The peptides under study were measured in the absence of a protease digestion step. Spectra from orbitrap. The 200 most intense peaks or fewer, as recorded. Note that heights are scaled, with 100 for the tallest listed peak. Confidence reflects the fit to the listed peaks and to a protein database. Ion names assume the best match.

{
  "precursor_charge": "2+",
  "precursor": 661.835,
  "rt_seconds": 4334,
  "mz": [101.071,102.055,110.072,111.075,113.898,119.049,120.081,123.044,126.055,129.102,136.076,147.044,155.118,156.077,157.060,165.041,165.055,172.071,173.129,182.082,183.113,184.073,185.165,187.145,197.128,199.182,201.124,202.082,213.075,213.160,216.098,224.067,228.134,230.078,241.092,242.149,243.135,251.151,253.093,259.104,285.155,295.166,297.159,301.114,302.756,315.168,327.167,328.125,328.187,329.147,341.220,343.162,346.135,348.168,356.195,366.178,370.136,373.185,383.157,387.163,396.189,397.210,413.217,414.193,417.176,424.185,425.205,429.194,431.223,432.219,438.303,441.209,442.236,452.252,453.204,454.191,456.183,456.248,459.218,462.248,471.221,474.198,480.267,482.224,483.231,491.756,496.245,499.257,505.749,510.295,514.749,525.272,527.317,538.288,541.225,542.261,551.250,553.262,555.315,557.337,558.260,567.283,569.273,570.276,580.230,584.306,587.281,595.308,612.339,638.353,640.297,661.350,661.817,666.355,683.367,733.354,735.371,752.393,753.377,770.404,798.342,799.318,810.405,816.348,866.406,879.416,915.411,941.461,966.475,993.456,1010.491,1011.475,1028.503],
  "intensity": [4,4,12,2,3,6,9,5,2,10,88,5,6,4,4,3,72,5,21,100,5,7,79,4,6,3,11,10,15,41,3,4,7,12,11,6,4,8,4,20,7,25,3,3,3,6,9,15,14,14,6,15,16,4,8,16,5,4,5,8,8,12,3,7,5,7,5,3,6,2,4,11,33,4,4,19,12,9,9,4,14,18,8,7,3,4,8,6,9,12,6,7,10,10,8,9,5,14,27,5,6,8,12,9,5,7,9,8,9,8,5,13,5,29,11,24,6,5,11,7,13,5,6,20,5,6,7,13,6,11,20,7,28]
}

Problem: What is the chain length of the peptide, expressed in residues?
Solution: Length: 13 residues.

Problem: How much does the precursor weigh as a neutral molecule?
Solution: 1321.655 Da, i.e. (m/z − 1.00728) × 2.

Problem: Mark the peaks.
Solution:
* 136.076 = Imm-Y
* 172.071 = internal GN
* 173.129 = internal SL-CO
* 182.082 = y(1)
* 183.113 = internal SL-H2O
* 184.073 = internal NS-H2O
* 185.165 = a(2)
* 201.124 = internal SL
* 202.082 = internal NS
* 213.160 = b(2)
* 216.098 = internal GAS
* 228.134 = internal NL
* 230.078 = internal DN
* 241.092 = internal SGN-H2O
* 242.149 = internal LGA
* 259.104 = internal SGN
* 285.155 = internal NLG
* 295.166 = y(2)
* 297.159 = internal NSL-H2O
* 315.168 = internal NSL
* 328.187 = b(3)
* 329.147 = internal VDN
* 343.162 = internal DNL
* 346.135 = internal SGNS
* 356.195 = internal NLGA
* 425.205 = b(4)-NH3
* 496.245 = y(4)
* 527.317 = a(5)
* 538.288 = b(5)-NH3
* 553.262 = y(5)
* 555.315 = b(5)
* 595.308 = b(6)-NH3
* 612.339 = b(6)
* 640.297 = y(6)
* 683.367 = b(7)
* 752.393 = b(8)-H2O
* 753.377 = b(8)-NH3
* 770.404 = b(8)
* 810.405 = b(9)-NH3
* 1010.491 = b(11)-H2O
* 1011.475 = b(11)-NH3
* 1028.503 = b(11)

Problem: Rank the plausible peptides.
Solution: IVDNLGASGNSLY
Match probability: 99%

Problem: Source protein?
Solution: Superkiller complex protein 3 (SKIC3, Q6PGP7), residues 335 to 347.

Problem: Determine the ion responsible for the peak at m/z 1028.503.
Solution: The peak at m/z 1028.503 is b(11): the first 11 residues (IVDNLGASGNS), charge 1+.

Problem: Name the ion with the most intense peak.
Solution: You are looking at y(1) at m/z 182.082, which corresponds to the last residue (Y), charge 1+.

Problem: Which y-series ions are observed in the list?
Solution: y1, y2, y4, y5 and y6.